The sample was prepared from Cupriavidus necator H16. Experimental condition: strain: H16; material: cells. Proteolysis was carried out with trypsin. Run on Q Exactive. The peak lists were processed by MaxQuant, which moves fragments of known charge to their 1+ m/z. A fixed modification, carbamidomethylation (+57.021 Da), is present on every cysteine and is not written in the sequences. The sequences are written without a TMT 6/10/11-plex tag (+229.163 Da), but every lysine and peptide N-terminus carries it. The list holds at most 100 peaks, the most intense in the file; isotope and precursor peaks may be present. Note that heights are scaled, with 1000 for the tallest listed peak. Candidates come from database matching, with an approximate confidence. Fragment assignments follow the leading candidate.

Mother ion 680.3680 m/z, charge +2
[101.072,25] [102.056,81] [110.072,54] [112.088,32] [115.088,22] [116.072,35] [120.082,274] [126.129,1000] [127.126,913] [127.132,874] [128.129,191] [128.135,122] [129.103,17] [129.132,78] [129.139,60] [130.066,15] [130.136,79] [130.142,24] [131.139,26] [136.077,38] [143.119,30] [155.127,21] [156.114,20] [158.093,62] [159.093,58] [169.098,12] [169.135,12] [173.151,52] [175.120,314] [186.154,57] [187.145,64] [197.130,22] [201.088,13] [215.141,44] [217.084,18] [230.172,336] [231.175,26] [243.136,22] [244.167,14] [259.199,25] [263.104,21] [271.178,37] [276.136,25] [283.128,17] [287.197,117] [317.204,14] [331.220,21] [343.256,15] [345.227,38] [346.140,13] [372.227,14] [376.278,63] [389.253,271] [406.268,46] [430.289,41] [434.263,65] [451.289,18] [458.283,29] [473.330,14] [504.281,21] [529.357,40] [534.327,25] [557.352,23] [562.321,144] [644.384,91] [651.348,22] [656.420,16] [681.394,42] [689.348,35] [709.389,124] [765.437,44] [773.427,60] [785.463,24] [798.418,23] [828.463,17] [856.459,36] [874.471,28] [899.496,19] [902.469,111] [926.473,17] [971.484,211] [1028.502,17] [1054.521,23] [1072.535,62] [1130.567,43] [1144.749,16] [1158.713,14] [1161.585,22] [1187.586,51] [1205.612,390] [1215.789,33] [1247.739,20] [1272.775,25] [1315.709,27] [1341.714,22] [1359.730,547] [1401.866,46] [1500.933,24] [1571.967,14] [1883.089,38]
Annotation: y1 at 175.120, y3 at 389.253, y4 at 504.281, y5 at 651.348, y6 at 798.418, y7 at 926.473, b2 at 434.263, b3 at 562.321, b4 at 709.389, b5 at 856.459, b6 at 971.484, b7 at 1072.535, y1-NH3 at 158.093, y2-NH3 at 271.178, y3-NH3 at 372.227, b7-H2O at 1054.521, a1 at 259.199, a2 at 406.268, a3 at 534.327, a4 at 681.394, a5 at 828.463, p at 1359.730, imm. Q at 101.072, imm. R-NH3 at 112.088, imm. F at 120.082, tag ion at 230.172, tag reporter at 126.129, tag reporter at 127.126, tag reporter at 127.132, tag reporter at 128.129, tag reporter at 128.135, tag reporter at 129.132, tag reporter at 129.139, tag reporter at 130.136, tag reporter at 130.142, tag reporter at 131.139, tag ion isotope at 231.175
Top candidate: GFQFFDTLR
Chance of being right: 0.99
Modified residues: only the fixed ones; Molecular formula: C62[13C]4H95N14[15N]O16; Calculated mass: 1358.7186 Da; Bond coverage: 7 of 8; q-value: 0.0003; From protein: serine-type D-Ala-D-Ala carboxypeptidase (dac, Q0KEW8); Protein's organism: Cupriavidus necator; Neutral mass: 1358.721 Da; Peptide ends: one end was not made by the enzyme; Stretches of unproven order: G1-F2